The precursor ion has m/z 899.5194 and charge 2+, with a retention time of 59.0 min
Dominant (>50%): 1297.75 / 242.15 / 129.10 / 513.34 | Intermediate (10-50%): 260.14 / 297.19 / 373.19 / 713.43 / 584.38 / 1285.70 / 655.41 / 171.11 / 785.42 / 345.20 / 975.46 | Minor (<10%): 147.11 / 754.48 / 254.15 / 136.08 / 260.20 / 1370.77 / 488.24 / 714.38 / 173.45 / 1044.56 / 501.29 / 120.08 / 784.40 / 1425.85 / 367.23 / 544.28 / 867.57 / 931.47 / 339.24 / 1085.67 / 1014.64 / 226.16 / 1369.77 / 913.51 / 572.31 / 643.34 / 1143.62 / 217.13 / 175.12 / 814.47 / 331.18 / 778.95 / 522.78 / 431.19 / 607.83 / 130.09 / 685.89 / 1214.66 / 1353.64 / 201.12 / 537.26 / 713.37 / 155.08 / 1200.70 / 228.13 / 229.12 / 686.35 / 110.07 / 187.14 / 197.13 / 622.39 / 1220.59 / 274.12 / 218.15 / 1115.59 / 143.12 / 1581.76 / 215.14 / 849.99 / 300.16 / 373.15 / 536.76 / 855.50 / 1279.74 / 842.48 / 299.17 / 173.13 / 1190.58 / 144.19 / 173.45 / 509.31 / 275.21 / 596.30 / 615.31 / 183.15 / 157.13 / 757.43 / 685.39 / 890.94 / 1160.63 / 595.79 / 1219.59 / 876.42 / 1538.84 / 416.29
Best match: VAAMKPDAFIVAAPGVIK, probability 99%
Precursor mass error: +1.1 ppm
Order not shown by the fragments: G15-V16
Interpreted peaks: 1297.75: y13; 242.15: b3; 129.10: y1-H2O; 513.34: y5; 260.14: internal MK; 373.19: b4; 713.43: y14²⁺; 584.38: y6; 1285.70: b13; 655.41: y7; 171.11: b2; 345.20: a4; 147.11: y1; 754.48: y8; 254.15: internal PGV; 260.20: y2; 1044.56: b10; 501.29: b5; 120.08: Imm-F; 784.40: b8; 1425.85: y14; 367.23: internal PGVI; 544.28: internal PDAFI; 867.57: y9; 931.47: b9; 1085.67: y11; 1014.64: y10; 226.16: internal KP; 572.31: b11²⁺; 643.34: internal PDAFIV; 1143.62: b11; 814.47: y16²⁺; 331.18: internal AMK; 778.95: y15²⁺; 522.78: b10²⁺; 431.19: internal PDAF; 607.83: b12²⁺; 130.09: y1-NH3; 1214.66: b12; 713.37: b7; 155.08: internal PG; 1200.70: y12; 274.12: internal AAM; 143.12: a2; 849.99: y17²⁺; 1279.74: y13-H2O; 1538.84: b16; 416.29: y4

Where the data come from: Organisms in this study: Sulfurospirillum multivorans and Sulfurospirillum cavolei NBRC 109482. Conditions of this sample: material: cells; extract: crude extract, short SDS gel cleanup. The proteins underwent trypsin digestion. Mass spectrometer Orbitrap Fusion, fragmentation HCD.